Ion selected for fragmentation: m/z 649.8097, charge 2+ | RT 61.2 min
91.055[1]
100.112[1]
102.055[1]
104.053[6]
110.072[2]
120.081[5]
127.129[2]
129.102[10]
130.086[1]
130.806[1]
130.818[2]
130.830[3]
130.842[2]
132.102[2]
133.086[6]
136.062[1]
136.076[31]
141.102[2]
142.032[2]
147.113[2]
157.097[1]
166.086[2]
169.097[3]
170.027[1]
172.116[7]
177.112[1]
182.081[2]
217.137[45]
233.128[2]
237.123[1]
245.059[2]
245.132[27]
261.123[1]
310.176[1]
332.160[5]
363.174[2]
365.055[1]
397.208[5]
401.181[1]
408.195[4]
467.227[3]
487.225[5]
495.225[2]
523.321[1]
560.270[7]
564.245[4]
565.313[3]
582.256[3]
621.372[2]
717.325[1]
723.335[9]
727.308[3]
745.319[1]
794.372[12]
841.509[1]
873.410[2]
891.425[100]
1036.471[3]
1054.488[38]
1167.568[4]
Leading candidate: MLYPAYYSYK
Conf.: 99%
Competing matches: none close
Mods: none
Molecular formula: C64H87N11O16S
Theoretical neutral mass: 1297.6053 Da
Precursor mass error: -0.3 ppm
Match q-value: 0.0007
Protein match: Receptor expression-enhancing protein 3 (REEP3, Q6NUK4)
Residues: 16-25
Neutral mass: 1297.605 Da
Peak labels: imm(M) = 104.05, y1-18 = 129.10, y1-17 = 130.09, imm(Y) = 136.08, int. PA-28 = 141.10, y1 = 147.11, int. PA = 169.10, a2 = 217.14, int. YP-28 = 233.13, b2 = 245.13, int. YP = 261.12, y2 = 310.18, int. YPA = 332.16, y3 = 397.21, b3 = 408.20, int. YPAY = 495.23, y4 = 560.27, int. PAYYS = 582.26, y5 = 723.34, int. PAYYSY = 745.32, y6 = 794.37, y7-18 = 873.41, y7 = 891.43, y8-18 = 1036.47, y8 = 1054.49, y9 = 1167.57

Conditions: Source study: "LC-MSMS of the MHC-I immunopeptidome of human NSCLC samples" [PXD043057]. The analysed material came from Homo sapiens. Experimental condition: material: lung tumor tissue; clinical group: non-small cell lung carcinoma; extract: MHC class I immunoprecipitation (W6/32), eluted peptides. Digestion: none; peptides measured without protease treatment. Instrument: orbitrap.